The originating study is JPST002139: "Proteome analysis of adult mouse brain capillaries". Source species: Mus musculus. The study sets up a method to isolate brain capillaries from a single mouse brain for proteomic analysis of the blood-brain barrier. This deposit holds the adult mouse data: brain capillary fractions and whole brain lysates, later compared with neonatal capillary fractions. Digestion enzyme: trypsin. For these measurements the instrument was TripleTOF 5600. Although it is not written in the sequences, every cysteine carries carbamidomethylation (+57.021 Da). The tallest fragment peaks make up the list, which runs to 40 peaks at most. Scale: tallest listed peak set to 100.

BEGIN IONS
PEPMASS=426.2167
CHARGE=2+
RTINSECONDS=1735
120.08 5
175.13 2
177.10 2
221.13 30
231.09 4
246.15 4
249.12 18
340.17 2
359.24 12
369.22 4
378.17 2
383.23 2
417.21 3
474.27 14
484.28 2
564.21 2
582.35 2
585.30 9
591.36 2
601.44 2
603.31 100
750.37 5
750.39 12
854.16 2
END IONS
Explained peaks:
- y2, 246.15
- y3, 359.24
- y4, 474.27
- y5, 603.31
- y6, 750.37
- b2, 249.12
- b3, 378.17
- y5-H2O, 585.30
- a2, 221.13
- p-H2O++, 417.21
- imm F, 120.08
Plausible peptides:
1) TFEDIAR: 99%
Modified residues: none
Chemical formula: C37H58N10O13
Monoisotopic mass: 850.4185 Da
Mass error: +0.4 ppm
Bond coverage: 5 of 6
Protein: Solute carrier family 2, facilitated glucose transporter member 3 (Slc2a3, P32037)
Protein positions: 457-463
Residues whose order the peaks leave open: A6-R7